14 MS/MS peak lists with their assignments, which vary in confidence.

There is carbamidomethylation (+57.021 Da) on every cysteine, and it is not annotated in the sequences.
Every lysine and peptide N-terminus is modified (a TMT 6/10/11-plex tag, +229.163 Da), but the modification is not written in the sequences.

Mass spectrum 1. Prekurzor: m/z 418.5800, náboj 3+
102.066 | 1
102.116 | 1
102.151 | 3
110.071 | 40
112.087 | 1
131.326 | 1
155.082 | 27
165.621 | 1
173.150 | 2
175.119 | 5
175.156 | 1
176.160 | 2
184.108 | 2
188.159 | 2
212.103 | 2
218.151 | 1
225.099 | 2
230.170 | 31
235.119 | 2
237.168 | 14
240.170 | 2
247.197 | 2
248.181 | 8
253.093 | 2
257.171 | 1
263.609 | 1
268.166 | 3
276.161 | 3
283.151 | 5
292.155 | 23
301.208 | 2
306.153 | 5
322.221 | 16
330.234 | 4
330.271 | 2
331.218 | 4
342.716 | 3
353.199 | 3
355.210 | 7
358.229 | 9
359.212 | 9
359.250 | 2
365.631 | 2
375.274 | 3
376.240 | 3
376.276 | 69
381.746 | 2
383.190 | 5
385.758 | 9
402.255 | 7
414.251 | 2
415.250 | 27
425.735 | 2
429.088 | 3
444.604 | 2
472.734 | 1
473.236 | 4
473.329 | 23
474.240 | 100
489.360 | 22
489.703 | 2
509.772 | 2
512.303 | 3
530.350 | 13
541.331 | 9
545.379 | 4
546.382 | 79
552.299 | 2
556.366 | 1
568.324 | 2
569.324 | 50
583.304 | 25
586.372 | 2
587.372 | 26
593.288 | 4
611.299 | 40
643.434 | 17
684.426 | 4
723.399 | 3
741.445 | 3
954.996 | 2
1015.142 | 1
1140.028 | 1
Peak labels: 110.071 [imm. H]; 155.082 [int PG]; 225.099 [int DH-CO]; 230.170 [cleaved tag]; 235.119 [int HP]; 253.093 [int DH]; 268.166 [int PGI]; 306.153 [b3^2]; 322.221 [y4^2]; 331.218 [a1]; 359.212 [b1]; 359.250 [y1-NH3]; 376.276 [y1]; 383.190 [b5^2]; 474.240 [b2]; 489.360 [y2]; 546.382 [y3]; 583.304 [a3]; 593.288 [b3-H2O]; 611.299 [b3]; 643.434 [y4]
First choice: EDHPGIK [very high]
PTMs: only the fixed ones
Explained intensity: 60%

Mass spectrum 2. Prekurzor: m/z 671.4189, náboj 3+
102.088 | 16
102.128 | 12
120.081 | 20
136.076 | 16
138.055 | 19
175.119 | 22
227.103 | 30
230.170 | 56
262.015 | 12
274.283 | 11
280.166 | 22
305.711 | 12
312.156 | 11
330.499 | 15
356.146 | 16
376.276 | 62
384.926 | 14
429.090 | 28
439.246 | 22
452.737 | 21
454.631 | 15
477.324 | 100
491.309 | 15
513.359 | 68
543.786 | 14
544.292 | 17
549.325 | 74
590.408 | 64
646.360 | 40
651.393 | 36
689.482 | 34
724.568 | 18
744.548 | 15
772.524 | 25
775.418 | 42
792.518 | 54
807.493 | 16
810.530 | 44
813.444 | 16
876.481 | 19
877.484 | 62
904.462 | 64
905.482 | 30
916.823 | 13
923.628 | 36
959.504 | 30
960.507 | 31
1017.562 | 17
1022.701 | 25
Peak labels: 230.170 [cleaved tag]; 376.276 [y1]; 439.246 [y6^2]; 513.359 [b3]; 651.393 [y4]; 792.518 [b6-H2O]; 810.530 [b6]; 877.484 [y6]; 923.628 [b7]
First choice: LGIPVTIVLPESTSK [very high]
PTMs: only the fixed ones
Explained intensity: 30%

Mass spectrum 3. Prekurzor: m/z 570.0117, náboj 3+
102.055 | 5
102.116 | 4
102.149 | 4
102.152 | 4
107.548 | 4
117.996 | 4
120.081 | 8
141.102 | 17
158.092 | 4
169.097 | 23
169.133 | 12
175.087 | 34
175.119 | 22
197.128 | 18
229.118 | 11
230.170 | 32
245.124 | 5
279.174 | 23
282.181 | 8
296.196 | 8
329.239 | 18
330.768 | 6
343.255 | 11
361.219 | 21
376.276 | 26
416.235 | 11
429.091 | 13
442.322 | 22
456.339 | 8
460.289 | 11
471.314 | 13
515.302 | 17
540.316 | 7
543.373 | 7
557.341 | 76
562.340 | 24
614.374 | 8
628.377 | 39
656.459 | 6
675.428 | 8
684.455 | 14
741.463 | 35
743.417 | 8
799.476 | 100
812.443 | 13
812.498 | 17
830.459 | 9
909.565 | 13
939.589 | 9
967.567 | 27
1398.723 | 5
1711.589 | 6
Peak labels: 102.055 [imm. E]; 141.102 [int PA-CO]; 158.092 [y1-NH3]; 169.097 [int PA]; 169.133 [int PV-CO]; 175.119 [y1]; 197.128 [int PV]; 229.118 [int LD]; 230.170 [cleaved tag]; 245.124 [y2-NH3]; 279.174 [y5^2]; 282.181 [int PAL]; 296.196 [int PVV]; 329.239 [b1]; 361.219 [y3]; 442.322 [b2]; 460.289 [y4]; 540.316 [y5-NH3]; 543.373 [a3]; 557.341 [y5]; 628.377 [y6]; 656.459 [a4]; 684.455 [b4]; 741.463 [y7]; 799.476 [b5]; 812.498 [y8]; 967.567 [b7]
First choice: VLELDPALAPVVSR [very high]
PTMs: only the fixed ones
Explained intensity: 68%

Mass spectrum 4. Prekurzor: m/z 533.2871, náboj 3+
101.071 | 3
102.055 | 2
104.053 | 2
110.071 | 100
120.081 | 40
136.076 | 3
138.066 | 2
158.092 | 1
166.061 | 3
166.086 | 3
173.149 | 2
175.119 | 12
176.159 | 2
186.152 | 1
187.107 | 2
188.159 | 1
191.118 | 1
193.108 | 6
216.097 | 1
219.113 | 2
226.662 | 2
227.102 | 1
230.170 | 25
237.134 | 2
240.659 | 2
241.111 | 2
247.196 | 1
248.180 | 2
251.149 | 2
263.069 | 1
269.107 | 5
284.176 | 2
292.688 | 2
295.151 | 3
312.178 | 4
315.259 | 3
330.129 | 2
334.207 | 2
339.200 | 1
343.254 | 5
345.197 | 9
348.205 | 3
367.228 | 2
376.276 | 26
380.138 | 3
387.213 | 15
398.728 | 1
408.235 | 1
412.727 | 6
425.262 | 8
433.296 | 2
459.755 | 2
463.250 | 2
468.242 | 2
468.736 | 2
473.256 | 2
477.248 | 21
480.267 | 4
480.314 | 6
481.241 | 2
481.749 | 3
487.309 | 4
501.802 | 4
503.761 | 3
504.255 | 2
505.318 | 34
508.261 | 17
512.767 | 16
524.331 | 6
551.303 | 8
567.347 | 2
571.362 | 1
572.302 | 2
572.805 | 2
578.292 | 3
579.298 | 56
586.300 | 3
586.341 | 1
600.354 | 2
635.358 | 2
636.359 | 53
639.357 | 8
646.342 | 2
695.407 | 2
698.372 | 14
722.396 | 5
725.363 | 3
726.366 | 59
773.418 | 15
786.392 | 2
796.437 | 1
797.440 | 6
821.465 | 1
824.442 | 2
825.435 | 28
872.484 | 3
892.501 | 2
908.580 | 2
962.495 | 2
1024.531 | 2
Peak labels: 102.055 [imm. E]; 104.053 [imm. M]; 110.071 [imm. H]; 120.081 [imm. F]; 136.076 [imm. Y]; 191.118 [int AF-CO]; 219.113 [int AF]; 230.170 [cleaved tag]; 237.134 [int VH]; 241.111 [int HM-CO]; 269.107 [int HM]; 345.197 [b1]; 376.276 [y1]; 387.213 [y4^2]; 480.267 [a2]; 481.241 [int YAFV]; 481.749 [b6^2]; 487.309 [y2-H2O]; 505.318 [y2]; 508.261 [b2]; 551.303 [a3]; 579.298 [b3]; 636.359 [y3]; 698.372 [a4]; 726.366 [b4]; 773.418 [y4]; 797.440 [a5]; 825.435 [b5]; 872.484 [y5]; 962.495 [b6]
First choice: DYAFVHMEK [very high]
PTMs: only the fixed ones
Explained intensity: 71%

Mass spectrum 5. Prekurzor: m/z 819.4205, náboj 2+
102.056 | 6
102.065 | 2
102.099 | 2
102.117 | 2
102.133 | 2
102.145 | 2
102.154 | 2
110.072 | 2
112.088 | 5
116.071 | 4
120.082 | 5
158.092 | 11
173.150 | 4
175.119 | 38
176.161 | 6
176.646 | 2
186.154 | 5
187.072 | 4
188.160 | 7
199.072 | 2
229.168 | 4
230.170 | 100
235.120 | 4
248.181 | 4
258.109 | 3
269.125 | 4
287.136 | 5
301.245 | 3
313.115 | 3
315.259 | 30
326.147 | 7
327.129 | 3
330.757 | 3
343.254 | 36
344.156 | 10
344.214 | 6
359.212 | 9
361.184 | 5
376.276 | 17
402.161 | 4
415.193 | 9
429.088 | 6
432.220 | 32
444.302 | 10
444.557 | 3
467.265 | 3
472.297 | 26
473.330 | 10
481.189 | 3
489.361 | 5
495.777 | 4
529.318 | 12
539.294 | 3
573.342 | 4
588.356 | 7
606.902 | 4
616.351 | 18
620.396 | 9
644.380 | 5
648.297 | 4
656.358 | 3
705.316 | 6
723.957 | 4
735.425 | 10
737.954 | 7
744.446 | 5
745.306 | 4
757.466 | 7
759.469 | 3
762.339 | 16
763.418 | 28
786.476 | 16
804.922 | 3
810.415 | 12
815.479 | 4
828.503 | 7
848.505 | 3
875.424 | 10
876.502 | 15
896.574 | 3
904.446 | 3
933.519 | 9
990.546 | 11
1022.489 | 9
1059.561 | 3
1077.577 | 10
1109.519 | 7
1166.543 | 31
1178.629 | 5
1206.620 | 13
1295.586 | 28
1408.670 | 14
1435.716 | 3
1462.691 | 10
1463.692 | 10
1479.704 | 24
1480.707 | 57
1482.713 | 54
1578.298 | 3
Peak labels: 102.056 [imm. E]; 112.088 [imm. R-NH3]; 120.082 [imm. F]; 158.092 [y1-NH3]; 175.119 [y1]; 187.072 [int EG]; 230.170 [cleaved tag]; 258.109 [int EAG]; 287.136 [y2-NH3]; 315.259 [a1]; 343.254 [b1]; 344.156 [y3-NH3]; 361.184 [y3]; 415.193 [y4-NH3]; 432.220 [y4]; 444.302 [a2]; 472.297 [b2]; 529.318 [b3]; 588.356 [a4]; 616.351 [b4]; 648.297 [y6]; 705.316 [y7]; 735.425 [a5]; 745.306 [y8-NH3]; 762.339 [y8]; 763.418 [b5]; 810.415 [prec-H2O^2]; 848.505 [a6]; 875.424 [y9]; 876.502 [b6]; 933.519 [b7]; 990.546 [b8]; 1022.489 [y10]; 1059.561 [b9-H2O]; 1077.577 [b9]; 1109.519 [y11]; 1166.543 [y12]; 1178.629 [a10]; 1206.620 [b10]; 1295.586 [y13]
First choice: LEGSFLGGSEAGER [very high]
PTMs: only the fixed ones
Explained intensity: 59%

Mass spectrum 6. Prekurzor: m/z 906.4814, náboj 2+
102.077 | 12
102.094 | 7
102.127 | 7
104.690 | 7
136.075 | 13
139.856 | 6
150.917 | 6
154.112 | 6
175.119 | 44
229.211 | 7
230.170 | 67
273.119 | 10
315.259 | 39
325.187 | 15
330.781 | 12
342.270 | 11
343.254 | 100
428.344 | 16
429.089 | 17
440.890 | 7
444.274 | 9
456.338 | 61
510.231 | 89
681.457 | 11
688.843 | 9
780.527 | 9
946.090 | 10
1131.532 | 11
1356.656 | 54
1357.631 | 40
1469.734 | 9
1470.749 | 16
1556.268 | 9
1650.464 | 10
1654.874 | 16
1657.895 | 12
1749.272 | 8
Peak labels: 136.075 [imm. Y]; 175.119 [y1]; 230.170 [cleaved tag]; 273.119 [y2-NH3]; 315.259 [a1]; 325.187 [int PQV]; 343.254 [b1]; 428.344 [a2]; 456.338 [b2]; 510.231 [y4]; 681.457 [b4]; 780.527 [b5]; 1131.532 [y9]; 1356.656 [y11]; 1469.734 [y12]; 1470.749 [y12 isotope]
First choice: LLPQVMYLDGYDR [very high]
PTMs: only the fixed ones
Explained intensity: 71%

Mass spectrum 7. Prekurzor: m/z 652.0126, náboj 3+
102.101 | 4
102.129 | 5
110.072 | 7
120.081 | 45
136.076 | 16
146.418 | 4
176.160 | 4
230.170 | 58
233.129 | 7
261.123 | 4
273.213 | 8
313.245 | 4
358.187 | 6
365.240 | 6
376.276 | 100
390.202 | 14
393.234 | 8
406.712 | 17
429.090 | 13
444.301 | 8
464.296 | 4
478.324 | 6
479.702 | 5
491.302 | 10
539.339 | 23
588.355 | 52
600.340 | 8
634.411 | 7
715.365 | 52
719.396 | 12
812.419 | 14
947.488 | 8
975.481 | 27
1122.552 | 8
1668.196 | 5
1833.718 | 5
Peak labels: 120.081 [imm. F]; 136.076 [imm. Y]; 230.170 [cleaved tag]; 233.129 [int PY-CO]; 261.123 [int PY]; 376.276 [y1]; 390.202 [b1]; 491.302 [y2]; 588.355 [y3]; 600.340 [b3]; 715.365 [b4]; 719.396 [y4]; 812.419 [b5]; 947.488 [a6]; 975.481 [b6]; 1122.552 [b7]
First choice: CPLDPYFIMPDK [very high]
PTMs: only the fixed ones
Explained intensity: 75%

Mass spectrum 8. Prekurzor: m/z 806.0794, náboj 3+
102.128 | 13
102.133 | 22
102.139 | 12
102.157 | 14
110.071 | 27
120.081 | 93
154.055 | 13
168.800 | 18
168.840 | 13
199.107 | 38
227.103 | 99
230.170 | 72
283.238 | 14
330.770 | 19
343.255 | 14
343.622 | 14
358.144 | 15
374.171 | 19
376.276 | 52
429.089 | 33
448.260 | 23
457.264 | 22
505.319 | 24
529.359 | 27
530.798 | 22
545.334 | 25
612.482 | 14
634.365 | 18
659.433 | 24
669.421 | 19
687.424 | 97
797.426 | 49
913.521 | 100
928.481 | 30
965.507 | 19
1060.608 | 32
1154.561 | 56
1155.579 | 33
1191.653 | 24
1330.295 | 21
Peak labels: 120.081 [imm. F]; 199.107 [int TP]; 227.103 [int PE]; 230.170 [cleaved tag]; 358.144 [int PEM]; 374.171 [int PEF]; 376.276 [y1]; 505.319 [y2]; 529.359 [b3]; 634.365 [y3]; 659.433 [a5]; 669.421 [b5-H2O]; 687.424 [b5]; 797.426 [y4]; 913.521 [b7]; 928.481 [y5]; 1154.561 [y7]
First choice: SVIGTPEFMAPEMYEEK [very high]
PTMs: only the fixed ones
Explained intensity: 64%

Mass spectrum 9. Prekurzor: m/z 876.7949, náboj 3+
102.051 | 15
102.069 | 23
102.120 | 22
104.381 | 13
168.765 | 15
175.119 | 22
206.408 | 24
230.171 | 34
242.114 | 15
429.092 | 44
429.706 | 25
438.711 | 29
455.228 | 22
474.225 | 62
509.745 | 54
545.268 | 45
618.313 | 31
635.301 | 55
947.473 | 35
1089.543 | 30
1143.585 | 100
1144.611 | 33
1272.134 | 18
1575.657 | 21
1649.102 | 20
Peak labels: 175.119 [y1]; 230.171 [cleaved tag]; 242.114 [int PSG]; 455.228 [int PSGAAA]; 474.225 [y8^2]; 618.313 [y5]; 635.301 [b4]; 947.473 [y8]; 1143.585 [y10]
First choice: NSGM[+15.9949]PSGAAAIAVLPVTLDTPMNR [low]

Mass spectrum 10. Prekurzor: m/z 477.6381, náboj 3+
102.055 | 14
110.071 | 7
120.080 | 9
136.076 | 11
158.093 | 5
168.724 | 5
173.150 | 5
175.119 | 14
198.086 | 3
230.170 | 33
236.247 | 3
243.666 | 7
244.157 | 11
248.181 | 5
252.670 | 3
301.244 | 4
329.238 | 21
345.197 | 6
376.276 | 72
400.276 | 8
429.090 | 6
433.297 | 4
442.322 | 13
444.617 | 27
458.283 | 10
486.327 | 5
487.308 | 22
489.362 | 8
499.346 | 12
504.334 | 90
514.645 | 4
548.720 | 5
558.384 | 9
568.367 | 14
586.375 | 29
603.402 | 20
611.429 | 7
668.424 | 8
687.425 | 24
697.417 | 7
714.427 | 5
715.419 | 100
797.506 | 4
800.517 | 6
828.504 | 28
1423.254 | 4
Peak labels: 102.055 [imm. E]; 230.170 [cleaved tag]; 244.157 [y2-NH3^2]; 252.670 [y2^2]; 301.244 [a1]; 329.238 [b1]; 376.276 [y1]; 442.322 [b2]; 486.327 [y2-H2O]; 487.308 [y2-NH3]; 499.346 [b3]; 504.334 [y2]; 558.384 [a4]; 568.367 [b4-H2O]; 586.375 [b4]; 603.402 [y3]; 687.425 [a5]; 715.419 [b5]; 828.504 [b6]
First choice: VIGSELVQK [very high]
PTMs: only the fixed ones
Explained intensity: 73%

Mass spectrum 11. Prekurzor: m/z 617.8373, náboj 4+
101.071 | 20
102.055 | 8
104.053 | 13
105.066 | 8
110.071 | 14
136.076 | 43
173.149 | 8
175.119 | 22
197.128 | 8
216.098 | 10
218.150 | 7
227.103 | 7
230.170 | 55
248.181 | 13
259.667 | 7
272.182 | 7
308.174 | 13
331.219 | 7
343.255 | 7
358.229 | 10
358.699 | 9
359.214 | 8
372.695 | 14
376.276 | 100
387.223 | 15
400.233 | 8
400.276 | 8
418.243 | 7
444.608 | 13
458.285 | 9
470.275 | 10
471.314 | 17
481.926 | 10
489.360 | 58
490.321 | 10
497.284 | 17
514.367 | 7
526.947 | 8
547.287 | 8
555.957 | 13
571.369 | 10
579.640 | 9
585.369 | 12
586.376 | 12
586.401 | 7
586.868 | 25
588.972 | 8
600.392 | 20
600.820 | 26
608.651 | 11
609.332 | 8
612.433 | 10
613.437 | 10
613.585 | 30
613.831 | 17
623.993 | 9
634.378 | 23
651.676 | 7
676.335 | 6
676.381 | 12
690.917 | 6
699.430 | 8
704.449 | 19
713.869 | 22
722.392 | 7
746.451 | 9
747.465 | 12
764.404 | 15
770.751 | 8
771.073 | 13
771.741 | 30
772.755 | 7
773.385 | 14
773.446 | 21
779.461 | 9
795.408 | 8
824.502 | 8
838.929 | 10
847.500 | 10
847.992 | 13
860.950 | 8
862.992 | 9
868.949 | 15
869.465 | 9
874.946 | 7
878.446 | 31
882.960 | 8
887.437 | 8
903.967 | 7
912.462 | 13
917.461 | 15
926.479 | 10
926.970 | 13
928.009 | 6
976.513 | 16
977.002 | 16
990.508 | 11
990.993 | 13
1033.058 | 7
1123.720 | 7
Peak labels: 101.071 [imm. Q]; 102.055 [imm. E]; 136.076 [imm. Y]; 230.170 [cleaved tag]; 308.174 [b3^2]; 372.695 [b4^2]; 376.276 [y1]; 481.926 [b10^3]; 489.360 [y2]; 588.972 [b13^3]; 600.392 [y3-NH3]; 600.820 [b8-NH3^2]; 609.332 [b8^2]; 613.585 [prec-NH3^4]; 613.831 [prec-NH3^4 isotope]; 704.449 [y4]; 713.869 [b10-NH3^2]; 722.392 [b10^2]; 795.408 [b11-NH3^2]; 838.929 [b12-NH3^2]; 862.992 [y13^2]; 882.960 [b13^2]; 917.461 [b14-H2O^2]; 926.479 [b14^2]; 976.513 [y15-NH3^2]; 990.508 [b15^2]
First choice: NRDELGFRPEYSASQLK [very high]
PTMs: only the fixed ones
Explained intensity: 41%

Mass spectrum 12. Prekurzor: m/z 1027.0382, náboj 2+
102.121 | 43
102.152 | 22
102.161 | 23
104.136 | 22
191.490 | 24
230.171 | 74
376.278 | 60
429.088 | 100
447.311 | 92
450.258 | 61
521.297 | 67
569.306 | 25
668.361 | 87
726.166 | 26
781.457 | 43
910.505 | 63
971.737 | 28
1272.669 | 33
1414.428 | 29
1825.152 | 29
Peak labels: 230.171 [cleaved tag]; 376.278 [y1]; 447.311 [y2]; 450.258 [b2]; 521.297 [b3]; 668.361 [b4]; 781.457 [b5]; 910.505 [b6]
First choice: GYAFIEFASFEDAK [high]
PTMs: only the fixed ones
Explained intensity: 58%

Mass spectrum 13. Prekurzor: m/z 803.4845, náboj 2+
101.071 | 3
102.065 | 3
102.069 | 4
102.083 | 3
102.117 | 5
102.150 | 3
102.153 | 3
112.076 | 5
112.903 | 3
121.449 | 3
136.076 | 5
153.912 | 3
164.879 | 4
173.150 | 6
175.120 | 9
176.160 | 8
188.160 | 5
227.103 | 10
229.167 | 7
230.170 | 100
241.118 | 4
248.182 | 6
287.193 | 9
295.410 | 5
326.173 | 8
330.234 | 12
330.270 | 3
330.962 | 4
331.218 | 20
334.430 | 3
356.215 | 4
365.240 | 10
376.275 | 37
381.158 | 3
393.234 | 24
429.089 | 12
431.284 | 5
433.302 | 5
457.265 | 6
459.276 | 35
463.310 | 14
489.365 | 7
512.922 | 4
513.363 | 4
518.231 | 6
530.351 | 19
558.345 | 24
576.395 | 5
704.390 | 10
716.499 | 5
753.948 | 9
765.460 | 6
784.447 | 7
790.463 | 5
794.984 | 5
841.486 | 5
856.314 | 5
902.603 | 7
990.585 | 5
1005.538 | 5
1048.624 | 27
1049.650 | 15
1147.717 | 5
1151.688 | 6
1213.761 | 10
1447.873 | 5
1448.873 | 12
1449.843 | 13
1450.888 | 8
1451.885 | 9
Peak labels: 101.071 [imm. Q]; 230.170 [cleaved tag]; 326.173 [int VPE]; 331.218 [b1]; 376.275 [y1]; 431.284 [a2]; 459.276 [b2]; 463.310 [y2]; 530.351 [a3]; 558.345 [b3]; 576.395 [y3]; 784.447 [b5]; 1048.624 [y7]
First choice: TQVPEVFLSK [very high]
PTMs: only the fixed ones
Explained intensity: 45%

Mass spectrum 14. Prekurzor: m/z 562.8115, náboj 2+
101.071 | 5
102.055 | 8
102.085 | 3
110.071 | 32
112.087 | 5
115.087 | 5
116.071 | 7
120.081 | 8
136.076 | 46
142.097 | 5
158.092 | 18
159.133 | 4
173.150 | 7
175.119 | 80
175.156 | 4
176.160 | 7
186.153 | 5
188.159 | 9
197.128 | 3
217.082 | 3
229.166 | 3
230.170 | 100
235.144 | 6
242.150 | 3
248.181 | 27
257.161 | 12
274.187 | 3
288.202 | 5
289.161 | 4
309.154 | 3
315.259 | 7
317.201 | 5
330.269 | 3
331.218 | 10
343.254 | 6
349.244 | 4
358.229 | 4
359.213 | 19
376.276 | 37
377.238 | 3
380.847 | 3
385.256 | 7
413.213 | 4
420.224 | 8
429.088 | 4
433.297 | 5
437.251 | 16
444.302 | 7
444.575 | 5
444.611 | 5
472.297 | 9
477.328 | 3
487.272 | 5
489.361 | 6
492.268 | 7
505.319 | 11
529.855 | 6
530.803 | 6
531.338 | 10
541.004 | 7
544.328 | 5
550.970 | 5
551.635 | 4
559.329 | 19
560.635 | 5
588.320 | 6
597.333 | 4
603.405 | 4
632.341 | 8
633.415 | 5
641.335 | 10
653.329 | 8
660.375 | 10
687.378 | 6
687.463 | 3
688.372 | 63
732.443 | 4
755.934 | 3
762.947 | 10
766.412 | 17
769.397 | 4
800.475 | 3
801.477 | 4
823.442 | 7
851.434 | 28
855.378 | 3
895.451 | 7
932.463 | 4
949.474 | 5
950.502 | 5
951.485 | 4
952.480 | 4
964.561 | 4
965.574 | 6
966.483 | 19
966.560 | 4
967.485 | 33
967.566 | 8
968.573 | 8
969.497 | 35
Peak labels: 102.055 [imm. E]; 112.087 [imm. R-NH3]; 136.076 [imm. Y]; 158.092 [y1-NH3]; 175.119 [y1]; 230.170 [cleaved tag]; 257.161 [y2-NH3]; 274.187 [y2]; 331.218 [a1]; 359.213 [b1]; 420.224 [y3-NH3]; 437.251 [y3]; 444.302 [a2]; 472.297 [b2]; 531.338 [a3]; 559.329 [b3]; 653.329 [y5]; 660.375 [a4]; 688.372 [b4]; 766.412 [y6]; 823.442 [a5]; 851.434 [b5]; 950.502 [b6]
First choice: ELSEYVR [very high]
PTMs: only the fixed ones
Explained intensity: 48%

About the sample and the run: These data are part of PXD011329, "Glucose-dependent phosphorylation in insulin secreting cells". Source species: Rattus norvegicus. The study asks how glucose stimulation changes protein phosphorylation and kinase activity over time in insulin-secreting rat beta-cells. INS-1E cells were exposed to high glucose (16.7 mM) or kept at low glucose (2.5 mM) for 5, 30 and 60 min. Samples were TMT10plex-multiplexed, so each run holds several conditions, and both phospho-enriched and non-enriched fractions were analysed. The protease used was trypsin. The mass spectrometer used for acquisition was LTQ Orbitrap Elite.